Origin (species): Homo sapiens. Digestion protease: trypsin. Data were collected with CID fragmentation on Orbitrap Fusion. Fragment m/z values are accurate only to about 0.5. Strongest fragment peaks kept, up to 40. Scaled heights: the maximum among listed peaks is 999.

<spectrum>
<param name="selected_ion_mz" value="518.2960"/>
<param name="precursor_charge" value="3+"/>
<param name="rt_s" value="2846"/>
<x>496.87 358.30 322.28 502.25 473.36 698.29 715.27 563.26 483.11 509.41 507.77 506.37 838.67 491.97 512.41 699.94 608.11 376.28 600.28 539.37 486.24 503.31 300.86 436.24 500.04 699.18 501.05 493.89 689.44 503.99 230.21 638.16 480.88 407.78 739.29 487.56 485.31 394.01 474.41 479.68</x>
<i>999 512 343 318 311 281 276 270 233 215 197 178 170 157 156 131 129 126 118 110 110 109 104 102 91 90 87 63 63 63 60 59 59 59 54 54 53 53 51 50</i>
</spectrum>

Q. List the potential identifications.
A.
  (tmt)-VRDDVAEYK(tmt): confident

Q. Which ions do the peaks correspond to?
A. y1 = 376.28 | y2 = 539.37 | y4 = 739.29 | y5 = 838.67 | b2 = 485.31 | b3 = 600.28 | b3^2 = 300.86 | b4 = 715.27 | b5^2 = 407.78 | b7^2 = 507.77 | b4^2 or y1-H2O = 358.30 | prec-H2O^3 = 512.41

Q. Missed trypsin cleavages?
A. The number of missed sites is 1: after R2.

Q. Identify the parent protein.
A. Bystin (BYSL, Q13895), residues 258 to 266.

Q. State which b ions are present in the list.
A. b2, b3, b4, b5 and b7.

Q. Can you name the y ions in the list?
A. y1, y2, y4 and y5.